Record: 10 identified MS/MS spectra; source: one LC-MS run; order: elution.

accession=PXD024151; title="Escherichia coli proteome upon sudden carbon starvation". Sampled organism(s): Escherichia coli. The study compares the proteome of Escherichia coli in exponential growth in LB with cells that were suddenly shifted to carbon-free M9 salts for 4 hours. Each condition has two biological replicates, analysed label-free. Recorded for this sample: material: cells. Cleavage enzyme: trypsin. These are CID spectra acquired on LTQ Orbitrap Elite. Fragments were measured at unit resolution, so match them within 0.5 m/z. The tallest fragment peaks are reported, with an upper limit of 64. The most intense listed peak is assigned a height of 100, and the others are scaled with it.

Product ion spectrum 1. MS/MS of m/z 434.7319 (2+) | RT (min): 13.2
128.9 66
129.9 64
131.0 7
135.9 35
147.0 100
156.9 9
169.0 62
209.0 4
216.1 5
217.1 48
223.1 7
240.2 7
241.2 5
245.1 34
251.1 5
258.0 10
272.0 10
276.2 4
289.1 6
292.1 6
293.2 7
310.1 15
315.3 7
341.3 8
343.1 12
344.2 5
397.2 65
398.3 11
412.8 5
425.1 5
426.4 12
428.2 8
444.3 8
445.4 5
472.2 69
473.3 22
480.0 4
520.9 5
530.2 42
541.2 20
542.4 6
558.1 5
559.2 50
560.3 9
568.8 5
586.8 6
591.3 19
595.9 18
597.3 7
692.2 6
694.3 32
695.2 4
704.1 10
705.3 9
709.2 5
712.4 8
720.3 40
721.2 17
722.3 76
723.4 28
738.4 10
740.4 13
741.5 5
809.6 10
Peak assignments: 147.0 y1 +K | 310.1 y2 +Y | 397.2 y3 +S | 712.4 y6 +SVE | 343.1 b3 +RSV | 472.2 b4 +E | 559.2 b5 +S | 722.3 b6 +Y | 292.1 y2-H2O | 541.2 b5-H2O | 216.1 a2 | 315.3 a3 | 128.9 a1 or y1-H2O | 135.9 imm. Y | 398.3 y3 isotope | 473.3 b4 isotope | 542.4 b5-H2O isotope | 560.3 b5 isotope | 723.4 b6 isotope
Candidate: RSVESYK - 99%

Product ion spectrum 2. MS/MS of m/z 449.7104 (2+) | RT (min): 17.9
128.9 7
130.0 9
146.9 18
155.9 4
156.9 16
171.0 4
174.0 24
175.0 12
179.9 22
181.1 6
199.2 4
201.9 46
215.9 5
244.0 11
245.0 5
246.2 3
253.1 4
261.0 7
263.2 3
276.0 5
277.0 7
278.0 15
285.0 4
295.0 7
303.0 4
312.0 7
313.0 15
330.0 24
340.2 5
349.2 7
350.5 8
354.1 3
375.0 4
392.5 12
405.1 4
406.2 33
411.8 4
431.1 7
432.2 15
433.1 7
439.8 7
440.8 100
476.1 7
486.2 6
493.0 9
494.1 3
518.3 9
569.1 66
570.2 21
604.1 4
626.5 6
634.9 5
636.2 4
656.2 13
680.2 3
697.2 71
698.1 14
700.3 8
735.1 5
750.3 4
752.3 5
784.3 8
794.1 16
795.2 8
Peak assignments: 146.9 y1 +K | 278.0 y2 +M | 406.2 y4 +GA | 569.1 y5 +Y | 285.0 y5 2+ | 697.2 y6 +Q | 392.5 y7 2+ +S | 201.9 b2 +NS | 330.0 b3 +Q | 493.0 b4 +Y | 130.0 y1-NH3 | 261.0 y2-NH3 | 680.2 y6-NH3 | 312.0 b3-H2O | 313.0 b3-NH3 | 476.1 b4-NH3 | 604.1 b6-NH3 | 735.1 b7-NH3 | 174.0 a2 | 440.8 precursor-H2O 2+ | 494.1 b4 isotope | 570.2 y5 isotope | 698.1 y6 isotope
Candidate: NSQYGAMK - 99%

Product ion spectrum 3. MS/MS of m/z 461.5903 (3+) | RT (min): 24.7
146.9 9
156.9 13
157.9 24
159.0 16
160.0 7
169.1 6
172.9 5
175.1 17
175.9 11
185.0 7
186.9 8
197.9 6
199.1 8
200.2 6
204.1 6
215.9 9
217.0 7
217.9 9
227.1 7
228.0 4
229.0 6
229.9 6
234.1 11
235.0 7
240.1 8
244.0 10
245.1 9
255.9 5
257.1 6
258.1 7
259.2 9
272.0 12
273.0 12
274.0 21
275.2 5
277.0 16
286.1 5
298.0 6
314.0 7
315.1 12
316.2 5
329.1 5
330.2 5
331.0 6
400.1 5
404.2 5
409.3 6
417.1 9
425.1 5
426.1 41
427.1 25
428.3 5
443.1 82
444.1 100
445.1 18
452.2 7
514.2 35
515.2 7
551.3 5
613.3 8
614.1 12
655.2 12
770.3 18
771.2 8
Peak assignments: 146.9 y1 +K | 244.0 y2 +P | 400.1 y3 +R | 514.2 y4 +N | 613.3 y5 +V | 614.1 y10 2+ | 156.9 b2 +GV | 655.2 b6 | 770.3 b7 +D | 426.1 b8-H2O 2+ | 515.2 y4 isotope | 771.2 b7 isotope
Candidate: GVNRLDDVNRPK - 99%

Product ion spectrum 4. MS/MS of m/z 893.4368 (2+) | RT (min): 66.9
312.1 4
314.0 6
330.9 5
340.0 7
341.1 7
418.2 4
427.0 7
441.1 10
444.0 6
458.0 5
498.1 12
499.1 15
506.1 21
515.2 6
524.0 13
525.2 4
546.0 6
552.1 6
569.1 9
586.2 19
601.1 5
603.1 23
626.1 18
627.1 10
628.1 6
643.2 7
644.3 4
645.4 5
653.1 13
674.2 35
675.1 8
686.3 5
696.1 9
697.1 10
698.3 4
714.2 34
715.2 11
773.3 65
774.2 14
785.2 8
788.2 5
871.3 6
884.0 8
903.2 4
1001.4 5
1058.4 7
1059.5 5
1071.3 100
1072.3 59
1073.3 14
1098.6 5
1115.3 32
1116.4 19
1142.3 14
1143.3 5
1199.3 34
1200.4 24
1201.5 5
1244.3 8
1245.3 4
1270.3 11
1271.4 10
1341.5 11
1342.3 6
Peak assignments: 418.2 y3 +RDK | 546.0 y4 +Q | 603.1 y5 +G | 674.2 y6 +A | 773.3 y7 +V | 1001.4 y9 +LD | 1058.4 y10 +G | 1115.3 y11 +G | 1244.3 y12 +E | 340.0 b3 +[-17.0265]-QEV | 441.1 b4 +T | 785.2 b8 | 586.2 y5-NH3 | 871.3 y8-NH3 | 524.0 b5-H2O | 653.1 b6-H2O | 312.1 a3 | 643.2 a6 | 675.1 y6 isotope | 774.2 y7 isotope | 1059.5 y10 isotope | 1116.4 y11 isotope | 1245.3 y12 isotope
Candidate: [-17.0265]-QEVTTEGGLDVAGQRDK - 98%

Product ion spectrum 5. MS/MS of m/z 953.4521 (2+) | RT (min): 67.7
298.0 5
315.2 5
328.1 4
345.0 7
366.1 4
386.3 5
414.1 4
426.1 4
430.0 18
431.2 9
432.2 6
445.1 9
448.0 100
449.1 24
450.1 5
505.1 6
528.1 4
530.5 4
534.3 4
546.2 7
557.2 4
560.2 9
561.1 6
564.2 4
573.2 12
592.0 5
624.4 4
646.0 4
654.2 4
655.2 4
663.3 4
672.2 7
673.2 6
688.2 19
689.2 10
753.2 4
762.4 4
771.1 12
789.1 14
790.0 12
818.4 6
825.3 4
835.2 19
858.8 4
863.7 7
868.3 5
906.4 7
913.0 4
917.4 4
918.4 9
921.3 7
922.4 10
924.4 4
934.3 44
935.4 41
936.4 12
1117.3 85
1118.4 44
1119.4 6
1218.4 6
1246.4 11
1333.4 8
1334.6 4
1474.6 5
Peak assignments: 560.2 y5 | 688.2 y6 +Q | 835.2 y7 +F | 906.4 y8 +A | 1117.3 y10 +PN | 1246.4 y11 +E | 1333.4 y12 +S | 573.2 b5 | 789.1 b7 +SE | 1218.4 b11 | 1474.6 b13 +QQ | 414.1 y4-H2O | 298.0 b3-H2O | 426.1 b4-H2O | 771.1 b7-H2O | 868.3 b8-H2O | 689.2 y6 isotope | 1118.4 y10 isotope | 1334.6 y12 isotope
Candidate: VSEQESEPNAFQQGISR - 99%

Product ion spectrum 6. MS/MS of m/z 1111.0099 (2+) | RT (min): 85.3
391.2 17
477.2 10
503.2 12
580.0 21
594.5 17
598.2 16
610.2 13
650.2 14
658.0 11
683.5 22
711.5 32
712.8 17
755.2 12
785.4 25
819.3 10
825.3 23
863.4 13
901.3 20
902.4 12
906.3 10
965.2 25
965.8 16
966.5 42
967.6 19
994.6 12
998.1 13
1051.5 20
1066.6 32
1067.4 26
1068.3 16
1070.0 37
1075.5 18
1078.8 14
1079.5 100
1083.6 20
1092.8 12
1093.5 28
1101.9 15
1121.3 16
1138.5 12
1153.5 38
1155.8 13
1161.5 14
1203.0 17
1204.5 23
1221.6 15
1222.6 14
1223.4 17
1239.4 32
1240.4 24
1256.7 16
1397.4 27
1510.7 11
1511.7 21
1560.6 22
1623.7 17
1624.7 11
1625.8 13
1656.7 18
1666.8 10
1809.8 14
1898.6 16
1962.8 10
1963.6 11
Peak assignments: 503.2 y4 | 650.2 y5 +F | 1066.6 y9 | 1153.5 y10 +S | 1510.7 y13 +NNE | 1623.7 y14 +L | 598.2 b6 | 711.5 b7 +L | 825.3 b8 +N | 580.0 b6-H2O | 1051.5 b10-NH3 | 1138.5 b11-NH3 | 1239.4 b12-NH3 | 1101.9 precursor-H2O 2+ | 1240.4 b12-NH3 isotope | 1624.7 y14 isotope
Candidate: [-17.0265]-QGEGKDLNNESTPM[+15.9949]AFENIK - 90%

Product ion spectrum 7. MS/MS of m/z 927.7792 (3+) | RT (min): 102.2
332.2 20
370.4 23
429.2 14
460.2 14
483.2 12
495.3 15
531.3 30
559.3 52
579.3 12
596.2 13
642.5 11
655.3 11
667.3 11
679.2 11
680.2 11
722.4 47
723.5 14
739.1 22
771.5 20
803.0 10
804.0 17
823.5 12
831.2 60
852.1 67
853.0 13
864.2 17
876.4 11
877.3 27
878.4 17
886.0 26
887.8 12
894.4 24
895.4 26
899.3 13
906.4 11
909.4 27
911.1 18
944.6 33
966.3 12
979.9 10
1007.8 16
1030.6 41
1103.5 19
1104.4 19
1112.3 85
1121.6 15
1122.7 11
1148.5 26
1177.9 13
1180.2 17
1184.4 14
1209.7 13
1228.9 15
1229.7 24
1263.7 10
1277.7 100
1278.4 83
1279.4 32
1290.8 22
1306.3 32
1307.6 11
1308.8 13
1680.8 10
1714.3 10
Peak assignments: 1263.7 y10 | 831.2 y14 2+ | 887.8 y15 2+ +L | 944.6 y16 2+ +N | 979.9 y17 2+ +A | 1030.6 y18 2+ +T | 1112.3 y19 2+ +Y | 1228.9 y21 2+ +YA | 1277.7 y22 2+ +P | 852.1 y22 3+ | 559.3 b6 | 722.4 b7 +Y | 823.5 b8 +T | 894.4 b9 +A | 1121.6 b11 +NL | 1177.9 b22 2+ | 876.4 b9-H2O | 460.2 a5 | 531.3 a6 | 723.5 b7 isotope | 1122.7 b11 isotope
Candidate: GAVPYAYTANLGQPDEEDYDAIPRR - 90%

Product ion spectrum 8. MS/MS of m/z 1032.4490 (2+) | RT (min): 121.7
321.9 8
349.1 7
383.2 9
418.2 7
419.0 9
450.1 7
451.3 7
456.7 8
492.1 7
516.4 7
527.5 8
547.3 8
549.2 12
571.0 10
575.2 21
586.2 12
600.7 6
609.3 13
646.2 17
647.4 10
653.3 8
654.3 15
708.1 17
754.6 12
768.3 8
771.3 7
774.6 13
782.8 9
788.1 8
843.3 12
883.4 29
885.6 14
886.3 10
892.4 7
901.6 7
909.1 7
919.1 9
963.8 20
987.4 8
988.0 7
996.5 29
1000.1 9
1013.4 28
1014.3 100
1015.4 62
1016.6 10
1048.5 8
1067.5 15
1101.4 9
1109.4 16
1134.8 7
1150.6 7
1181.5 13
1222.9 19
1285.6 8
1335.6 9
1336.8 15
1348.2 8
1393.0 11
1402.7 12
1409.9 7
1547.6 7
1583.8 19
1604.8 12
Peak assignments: 419.0 y3 +EDR | 575.2 y5 +GV | 646.2 y6 +A | 1335.6 y11 | 383.2 b4 | 1101.4 b9 | 1285.6 b11-H2O
Candidate: NNPGVSC[+57.0215]WWMADAGVEDR - 90%

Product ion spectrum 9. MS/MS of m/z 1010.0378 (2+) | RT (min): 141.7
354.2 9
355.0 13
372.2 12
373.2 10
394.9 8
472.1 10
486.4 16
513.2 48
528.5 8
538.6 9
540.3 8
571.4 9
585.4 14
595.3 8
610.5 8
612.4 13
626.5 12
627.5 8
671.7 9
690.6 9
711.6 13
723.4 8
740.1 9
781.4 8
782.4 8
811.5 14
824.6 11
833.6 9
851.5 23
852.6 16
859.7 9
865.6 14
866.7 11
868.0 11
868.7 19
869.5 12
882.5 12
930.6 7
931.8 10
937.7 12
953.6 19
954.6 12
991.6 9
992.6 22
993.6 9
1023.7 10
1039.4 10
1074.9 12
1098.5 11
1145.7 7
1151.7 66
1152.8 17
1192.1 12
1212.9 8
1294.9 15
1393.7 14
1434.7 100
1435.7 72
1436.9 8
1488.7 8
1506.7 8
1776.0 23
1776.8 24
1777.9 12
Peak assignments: 513.2 y4 | 612.4 y5 +V | 711.6 y6 +V | 824.6 y7 +L | 1151.7 y10 +PDD | 1434.7 y12 +PW | 472.1 b4 | 585.4 b5 +L | 868.7 b7 +PW | 1506.7 b13 | 1776.0 b15 +RL | 851.5 b7-NH3 | 1488.7 b13-H2O | 852.6 b7-NH3 isotope | 869.5 b7 isotope | 1152.8 y10 isotope | 1435.7 y12 isotope | 1776.8 b15 isotope
Candidate: VNEELPWPDDLVVRLPQ - 99%

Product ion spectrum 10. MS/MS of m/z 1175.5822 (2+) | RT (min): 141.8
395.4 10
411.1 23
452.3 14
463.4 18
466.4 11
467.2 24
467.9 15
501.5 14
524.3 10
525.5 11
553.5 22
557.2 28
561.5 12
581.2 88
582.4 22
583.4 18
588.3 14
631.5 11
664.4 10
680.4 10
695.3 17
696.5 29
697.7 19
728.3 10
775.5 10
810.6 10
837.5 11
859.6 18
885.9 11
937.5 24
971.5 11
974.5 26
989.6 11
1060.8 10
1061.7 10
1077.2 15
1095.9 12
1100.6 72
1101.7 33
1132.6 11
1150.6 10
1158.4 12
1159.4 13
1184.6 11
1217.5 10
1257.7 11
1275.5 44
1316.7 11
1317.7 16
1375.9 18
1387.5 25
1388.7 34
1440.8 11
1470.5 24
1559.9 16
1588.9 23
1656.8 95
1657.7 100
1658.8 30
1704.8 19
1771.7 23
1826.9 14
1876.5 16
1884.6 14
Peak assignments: 466.4 y3 +QYR | 696.5 y5 +DD | 937.5 y7 +KL | 1100.6 y8 +Y | 1316.7 y10 +TD | 1387.5 y11 +A | 1559.9 y13 +GD | 1656.8 y14 +P | 1826.9 y16 +GL | 411.1 b3 +[-17.0265]-QWI | 524.3 b4 +L | 581.2 y4 or b5 | 1101.7 y8 isotope | 1657.7 y14 isotope
Candidate: [-17.0265]-QWILGLPGDATDYKLDDQYR - 99%